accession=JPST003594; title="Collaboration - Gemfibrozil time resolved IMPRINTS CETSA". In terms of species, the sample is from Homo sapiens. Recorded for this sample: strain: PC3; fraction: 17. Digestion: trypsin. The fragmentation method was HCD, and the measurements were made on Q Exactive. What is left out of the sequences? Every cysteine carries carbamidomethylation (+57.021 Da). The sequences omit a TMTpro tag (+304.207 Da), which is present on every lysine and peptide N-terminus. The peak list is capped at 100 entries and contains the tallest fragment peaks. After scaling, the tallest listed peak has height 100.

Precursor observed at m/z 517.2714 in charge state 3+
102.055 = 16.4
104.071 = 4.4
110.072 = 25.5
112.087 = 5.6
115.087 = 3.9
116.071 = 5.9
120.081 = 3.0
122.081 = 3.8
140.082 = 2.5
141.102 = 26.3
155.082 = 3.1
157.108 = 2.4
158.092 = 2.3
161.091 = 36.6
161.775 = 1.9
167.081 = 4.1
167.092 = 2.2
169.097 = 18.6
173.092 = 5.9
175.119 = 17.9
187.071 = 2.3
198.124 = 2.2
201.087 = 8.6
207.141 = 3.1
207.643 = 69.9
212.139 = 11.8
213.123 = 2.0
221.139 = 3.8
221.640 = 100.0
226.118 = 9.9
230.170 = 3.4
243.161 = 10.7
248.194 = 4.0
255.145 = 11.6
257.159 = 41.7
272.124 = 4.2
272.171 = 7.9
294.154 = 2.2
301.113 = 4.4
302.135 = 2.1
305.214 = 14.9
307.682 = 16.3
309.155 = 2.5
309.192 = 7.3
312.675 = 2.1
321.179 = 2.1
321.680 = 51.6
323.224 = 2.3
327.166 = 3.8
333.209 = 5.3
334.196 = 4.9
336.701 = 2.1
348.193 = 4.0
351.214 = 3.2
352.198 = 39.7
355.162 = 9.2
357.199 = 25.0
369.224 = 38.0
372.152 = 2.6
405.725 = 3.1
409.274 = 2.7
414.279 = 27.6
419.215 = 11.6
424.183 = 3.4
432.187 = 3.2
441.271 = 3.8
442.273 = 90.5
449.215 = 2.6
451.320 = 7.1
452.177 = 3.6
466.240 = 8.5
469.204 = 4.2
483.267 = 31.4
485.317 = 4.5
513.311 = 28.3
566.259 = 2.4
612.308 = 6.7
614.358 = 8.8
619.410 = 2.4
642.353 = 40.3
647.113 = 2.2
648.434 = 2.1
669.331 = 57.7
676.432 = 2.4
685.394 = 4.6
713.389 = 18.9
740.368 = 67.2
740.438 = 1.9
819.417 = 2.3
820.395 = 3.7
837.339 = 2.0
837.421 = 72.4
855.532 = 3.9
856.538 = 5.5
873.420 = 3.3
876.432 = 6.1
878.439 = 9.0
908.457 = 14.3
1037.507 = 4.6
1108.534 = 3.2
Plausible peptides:
#1 HAEAPAGENPPR: firm
Chemical formula: C60[13C]7H105N19[15N]2O21; Precursor mass error: -2.9 ppm; Matched intensity: 77%; Organism: Homo sapiens
Fragment matches: 175.119 = y1, 272.171 = y2, 369.224 = y3, 483.267 = y4, 612.308 = y5, 669.331 = y6, 740.368 = y7, 837.421 = y8, 419.215 = y8++, 908.457 = y9, 1037.507 = y10, 1108.534 = y11, 442.273 = b1, 221.640 = b1++, 513.311 = b2, 257.159 = b2++, 642.353 = b3, 321.680 = b3++, 713.389 = b4, 357.199 = b4++, 405.725 = b5++, 157.108 = y1-H2O, 158.092 = y1-NH3, 255.145 = y2-NH3, 351.214 = y3-H2O, 352.198 = y3-NH3, 466.240 = y4-NH3, 819.417 = y8-H2O, 820.395 = y8-NH3, 312.675 = b3-H2O++, 348.193 = b4-H2O++, 414.279 = a1, 485.317 = a2, 614.358 = a3, 685.394 = a4, 141.102 = internal AP-CO, 169.097 = internal AP, 173.092 = internal AE-CO, 187.071 = internal GE, 201.087 = internal AE, 226.118 = internal PAG, 272.124 = internal AEA, 301.113 = internal GEN, 309.155 = internal NPP, 355.162 = internal PAGE, 372.152 = internal AGEN, 469.204 = internal PAGEN, 566.259 = internal PAGENP, 102.055 = immonium E, 110.072 = immonium H, 112.087 = immonium R-NH3, 305.214 = tag ion